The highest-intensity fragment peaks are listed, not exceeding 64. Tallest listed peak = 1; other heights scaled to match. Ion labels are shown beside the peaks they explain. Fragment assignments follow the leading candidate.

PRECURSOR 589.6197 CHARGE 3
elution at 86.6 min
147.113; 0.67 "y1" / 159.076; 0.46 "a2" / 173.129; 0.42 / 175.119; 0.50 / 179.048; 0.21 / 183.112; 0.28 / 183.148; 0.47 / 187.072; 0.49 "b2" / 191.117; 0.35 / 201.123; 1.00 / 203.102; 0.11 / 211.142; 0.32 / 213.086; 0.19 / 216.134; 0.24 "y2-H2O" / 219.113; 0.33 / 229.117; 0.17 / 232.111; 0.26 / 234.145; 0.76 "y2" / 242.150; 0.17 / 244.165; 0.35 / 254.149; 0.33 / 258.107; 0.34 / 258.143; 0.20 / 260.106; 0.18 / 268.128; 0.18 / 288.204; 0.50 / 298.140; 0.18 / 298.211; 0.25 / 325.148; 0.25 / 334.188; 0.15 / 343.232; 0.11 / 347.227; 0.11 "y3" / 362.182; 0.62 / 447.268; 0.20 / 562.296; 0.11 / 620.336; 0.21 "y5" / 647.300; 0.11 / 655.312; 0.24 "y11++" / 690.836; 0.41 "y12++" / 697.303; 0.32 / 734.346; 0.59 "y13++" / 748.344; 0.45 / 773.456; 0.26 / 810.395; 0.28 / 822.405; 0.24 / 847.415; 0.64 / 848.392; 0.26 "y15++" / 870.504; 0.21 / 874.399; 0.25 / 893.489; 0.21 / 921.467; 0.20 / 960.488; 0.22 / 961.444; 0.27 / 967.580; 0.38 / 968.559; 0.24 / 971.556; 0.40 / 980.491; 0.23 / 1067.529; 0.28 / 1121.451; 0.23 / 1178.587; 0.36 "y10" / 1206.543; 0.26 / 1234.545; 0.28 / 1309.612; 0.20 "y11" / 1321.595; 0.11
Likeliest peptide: ADLSAMSAERDLC(+57.02)LSK
Certainty: 99%
Elemental formula: C71H123N21O27S2
Calculated mass: 1765.8339 Da
Error: +1.9 ppm
Share of listed intensity explained: 25%
Bonds covered: 10 of 15
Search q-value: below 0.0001
Protein: Serpin B9 (SERPINB9, P50453)
Precursor neutral mass: 1765.837 Da

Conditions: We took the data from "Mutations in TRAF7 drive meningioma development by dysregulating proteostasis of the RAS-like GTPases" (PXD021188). The material is from Homo sapiens. Proteins were subjected to digestion with trypsin. The instrument in this experiment was Q Exactive HF.